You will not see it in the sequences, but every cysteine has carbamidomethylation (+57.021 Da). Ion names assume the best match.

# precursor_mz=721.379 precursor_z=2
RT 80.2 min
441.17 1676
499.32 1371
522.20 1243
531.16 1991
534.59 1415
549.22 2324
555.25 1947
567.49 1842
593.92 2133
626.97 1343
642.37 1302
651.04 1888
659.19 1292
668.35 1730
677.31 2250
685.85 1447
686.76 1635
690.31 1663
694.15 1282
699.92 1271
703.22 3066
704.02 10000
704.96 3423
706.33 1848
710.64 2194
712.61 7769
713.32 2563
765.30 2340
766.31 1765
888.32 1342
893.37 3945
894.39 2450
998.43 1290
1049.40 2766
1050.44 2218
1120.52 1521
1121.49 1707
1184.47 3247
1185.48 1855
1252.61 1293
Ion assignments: y3 +FFK (441.17); y5 +PL (651.04); y6 +N (765.30); y7 +Q (893.37); y9 +GV (1049.40); y10 +A (1120.52); y11++ +Y (642.37); b6 (549.22); b7 +Q (677.31); b9 +NP (888.32); b6-H2O (531.16); b7-H2O (659.19); precursor-H2O++ (712.61); y7 iso1 (894.39); y9 iso1 (1050.44)
Likeliest peptide: TGYAGVQNPLFFK [99%]
Elemental formula: C69H100N16O18
Intensity explained: 40%
Bond coverage: 8 of 12
Source protein: NAD(P) transhydrogenase subunit beta (pntB, P0AB69)
Protein positions: 429-441
Species: Escherichia coli
Observed mass: 1440.743 Da
Order not fixed by the main ion series: T1-G2, G5-V6, F11-K13

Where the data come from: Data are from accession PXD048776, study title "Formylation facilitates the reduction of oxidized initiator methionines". The sample was prepared from Escherichia coli. Protease: trypsin. Fragmentation = CID. Low-resolution MS/MS; allow 0.5 m/z on fragment masses.